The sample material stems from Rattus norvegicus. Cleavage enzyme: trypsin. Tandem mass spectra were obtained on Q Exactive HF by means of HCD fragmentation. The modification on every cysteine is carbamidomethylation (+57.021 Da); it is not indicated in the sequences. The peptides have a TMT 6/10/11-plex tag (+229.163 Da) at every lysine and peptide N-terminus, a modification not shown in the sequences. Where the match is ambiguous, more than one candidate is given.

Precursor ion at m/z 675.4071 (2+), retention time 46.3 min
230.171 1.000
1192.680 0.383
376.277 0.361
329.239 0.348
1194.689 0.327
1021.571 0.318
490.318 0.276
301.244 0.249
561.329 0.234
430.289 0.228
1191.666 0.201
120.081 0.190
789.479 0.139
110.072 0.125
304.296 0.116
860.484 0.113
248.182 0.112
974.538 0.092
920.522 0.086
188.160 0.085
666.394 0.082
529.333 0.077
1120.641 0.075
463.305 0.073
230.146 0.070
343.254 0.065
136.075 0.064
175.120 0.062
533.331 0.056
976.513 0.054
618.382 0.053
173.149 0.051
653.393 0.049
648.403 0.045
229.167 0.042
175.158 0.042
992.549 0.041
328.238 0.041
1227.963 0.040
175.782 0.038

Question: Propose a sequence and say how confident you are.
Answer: {"VTMLWNK": "high, 98%"}

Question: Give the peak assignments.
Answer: y1 at 376.28, y2 at 490.32, y4 at 789.48, y5 at 920.52, y6 at 1021.57, b1 at 329.24, b2 at 430.29, b3 at 561.33, b5 at 860.48, b6 at 974.54, a1 at 301.24, a3 at 533.33, p-H2O++ at 666.39, tag ion at 230.17

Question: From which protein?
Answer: Eukaryotic translation initiation factor 2A (Eif2a, A0A8I6GH40), residues 271 to 277.

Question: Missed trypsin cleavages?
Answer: It has none.

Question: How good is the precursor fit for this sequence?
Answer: The deviation from the calculated m/z of 675.4044 is +4.0 ppm.

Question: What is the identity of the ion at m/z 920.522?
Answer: m/z 920.522 represents y5, namely the last 5 residues (MLWNK), charge 1+.